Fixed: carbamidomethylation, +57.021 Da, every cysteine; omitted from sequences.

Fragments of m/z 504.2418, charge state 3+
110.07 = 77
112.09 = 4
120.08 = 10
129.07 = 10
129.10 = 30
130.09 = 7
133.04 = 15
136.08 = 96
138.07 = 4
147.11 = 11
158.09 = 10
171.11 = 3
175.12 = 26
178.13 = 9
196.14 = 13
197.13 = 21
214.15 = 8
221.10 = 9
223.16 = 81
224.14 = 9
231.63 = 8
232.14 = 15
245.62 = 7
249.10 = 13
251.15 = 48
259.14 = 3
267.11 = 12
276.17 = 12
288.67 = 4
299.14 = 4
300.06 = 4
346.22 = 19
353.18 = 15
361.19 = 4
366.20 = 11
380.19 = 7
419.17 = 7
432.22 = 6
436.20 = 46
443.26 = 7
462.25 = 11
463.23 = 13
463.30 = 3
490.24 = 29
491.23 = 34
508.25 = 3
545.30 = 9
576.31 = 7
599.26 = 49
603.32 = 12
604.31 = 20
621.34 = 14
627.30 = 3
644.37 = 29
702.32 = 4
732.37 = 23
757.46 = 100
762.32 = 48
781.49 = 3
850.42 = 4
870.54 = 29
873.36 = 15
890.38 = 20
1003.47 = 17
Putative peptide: QIEHLQYYCTR
Certainty: 99%
PTMs: only the fixed ones
Share of listed intensity explained: 66%
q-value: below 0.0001
Measured neutral mass: 1509.704 Da
Order not fixed by the main ion series: Q1-H4
Annotated peaks: y1 +R = 175.12; y2 +T = 276.17; y3 +C = 436.20; y4 +Y = 599.26; y5 +Y = 762.32; y6 +Q = 890.38; y7 +L = 1003.47; b4 = 508.25; b5 +L = 621.34; y1-NH3 = 158.09; y2-NH3 = 259.14; y3-NH3 = 419.17; y6-NH3 = 873.36; b2-H2O = 224.14; b3-H2O = 353.18; b4-H2O = 490.24; b4-NH3 = 491.23; b4-H2O^2 = 245.62; b5-H2O = 603.32; b5-NH3 = 604.31; b6-NH3 = 732.37; b6-H2O^2 = 366.20; a2 = 214.15; int. HL-CO = 223.16; int. EH-H2O = 249.10; int. HL = 251.15; int. EH = 267.11; int. IEH = 380.19; Imm-H = 110.07; Imm-R-NH3 = 112.09; Imm-C(cam) = 133.04; Imm-Y = 136.08

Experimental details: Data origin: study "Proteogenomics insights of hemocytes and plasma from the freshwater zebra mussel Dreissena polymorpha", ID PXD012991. The sample was taken from Dreissena polymorpha. Enzyme used for proteolysis: trypsin. Acquired on Q Exactive.